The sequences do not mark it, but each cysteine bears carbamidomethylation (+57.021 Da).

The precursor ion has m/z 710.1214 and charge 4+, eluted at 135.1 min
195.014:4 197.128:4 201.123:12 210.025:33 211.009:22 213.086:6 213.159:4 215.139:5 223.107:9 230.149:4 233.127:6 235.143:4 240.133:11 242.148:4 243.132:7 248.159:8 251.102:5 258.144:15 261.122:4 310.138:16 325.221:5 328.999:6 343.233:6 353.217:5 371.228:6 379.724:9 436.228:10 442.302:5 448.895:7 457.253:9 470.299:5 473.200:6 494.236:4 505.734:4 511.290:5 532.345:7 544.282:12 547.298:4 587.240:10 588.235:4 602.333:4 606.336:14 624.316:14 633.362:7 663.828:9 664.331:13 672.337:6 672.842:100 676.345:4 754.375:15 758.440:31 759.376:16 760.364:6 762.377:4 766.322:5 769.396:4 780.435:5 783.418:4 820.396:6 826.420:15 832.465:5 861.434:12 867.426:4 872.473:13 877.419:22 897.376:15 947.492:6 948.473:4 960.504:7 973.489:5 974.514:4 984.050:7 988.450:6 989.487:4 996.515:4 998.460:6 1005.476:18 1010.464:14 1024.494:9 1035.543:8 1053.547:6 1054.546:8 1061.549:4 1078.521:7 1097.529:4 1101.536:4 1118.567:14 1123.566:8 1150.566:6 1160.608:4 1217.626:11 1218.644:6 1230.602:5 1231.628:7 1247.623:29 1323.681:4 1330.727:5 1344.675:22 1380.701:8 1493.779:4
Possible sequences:
  LGSLVDEFKELVYPPDYNPEGKVTK (very high)
Modified residues: none
Calculated monoisotopic mass: 2836.4535 Da
Mass error: +1.1 ppm
Intensity explained: 50%
Backbone bonds with an ion: 14 of 24
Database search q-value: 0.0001
Taxon: Homo sapiens
Order not fixed by the main ion series: L1-S3, D6-F8, K9-E10, L11-V12, P19-E20, G21-V23, T24-K25
Fragment assignments: 248.159 -> y2, 532.345 -> y5, 758.440 -> y7, 379.724 -> y7++, 872.473 -> y8, 1035.543 -> y9, 1150.566 -> y10, 1247.623 -> y11, 624.316 -> y11++, 1344.675 -> y12, 672.842 -> y12++, 448.895 -> y12+++, 754.375 -> y13++, 258.144 -> b3, 371.228 -> b4, 470.299 -> b5, 861.434 -> b8, 1118.567 -> b10, 1330.727 -> b12, 1493.779 -> b13, 1230.602 -> y11-NH3, 663.828 -> y12-H2O++, 664.331 -> y12-NH3++, 1053.547 -> y18-H2O++, 240.133 -> b3-H2O, 353.217 -> b4-H2O, 1101.536 -> b10-NH3, 230.149 -> a3, 343.233 -> a4, 442.302 -> a5, 201.123 -> SL internal, 213.086 -> PD internal, 213.159 -> LV internal, 215.139 -> EL-CO internal, 233.127 -> YP-CO internal, 243.132 -> EL internal, 261.122 -> YP internal, 310.138 -> PPD internal, 473.200 -> YPPD internal, 511.290 -> PEGKV internal

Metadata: Species in the dataset: Homo sapiens and Mus musculus. The protein sample was treated with trypsin for digestion. Spectrometer: Q Exactive.